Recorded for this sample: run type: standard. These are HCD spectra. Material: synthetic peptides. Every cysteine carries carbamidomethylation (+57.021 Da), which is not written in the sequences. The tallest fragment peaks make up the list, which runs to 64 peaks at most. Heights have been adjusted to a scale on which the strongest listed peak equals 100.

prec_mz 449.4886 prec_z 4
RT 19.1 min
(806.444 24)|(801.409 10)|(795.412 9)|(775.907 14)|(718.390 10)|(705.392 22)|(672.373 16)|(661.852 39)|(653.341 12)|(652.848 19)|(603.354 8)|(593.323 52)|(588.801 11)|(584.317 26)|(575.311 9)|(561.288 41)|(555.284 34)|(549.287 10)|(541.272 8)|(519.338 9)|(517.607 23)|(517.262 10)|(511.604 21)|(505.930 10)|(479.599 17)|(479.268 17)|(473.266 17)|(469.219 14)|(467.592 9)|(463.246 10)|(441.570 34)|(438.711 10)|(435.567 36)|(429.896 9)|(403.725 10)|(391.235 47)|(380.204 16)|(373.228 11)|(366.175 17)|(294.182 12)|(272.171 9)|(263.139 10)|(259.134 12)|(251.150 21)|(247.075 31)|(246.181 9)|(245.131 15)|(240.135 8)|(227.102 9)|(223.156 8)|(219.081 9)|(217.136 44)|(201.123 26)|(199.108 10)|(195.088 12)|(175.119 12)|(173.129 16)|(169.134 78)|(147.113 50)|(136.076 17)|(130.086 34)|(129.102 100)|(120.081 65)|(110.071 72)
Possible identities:
1. LMDLHGKGHTGEKPFK, 99%
PTMs: none
Chemical formula: C80H127N23O22S
Matched intensity: 67%
Backbone bonds with an ion: 12 of 15
Observed mass: 1793.925 Da
Matched peaks: {"imm. H": 110.07, "imm. F": 120.08, "y1-H2O": 129.10, "y1-NH3": 130.09, "y1": 147.11, "int. HG": 195.09, "a2": 217.14, "int. MD-CO": 219.08, "int. LH-CO": 223.16, "b2": 245.13, "int. MD": 247.08, "int. LH": 251.15, "y2": 294.18, "int. DLH": 366.18, "int. HGKG": 380.20, "y3": 391.24, "y7++": 403.73, "y12+++": 441.57, "y8-H2O++": 463.25, "y13+++": 479.27, "y13+++ iso1": 479.60, "y14+++": 517.61, "y4": 519.34, "y15+++": 561.29, "y11-H2O++": 584.32, "y11++": 593.32, "y12-H2O++": 652.85, "y12-NH3++": 653.34, "y12++": 661.85, "y6": 705.39, "y13++": 718.39, "y14++": 775.91, "b7": 795.41, "y7": 806.44}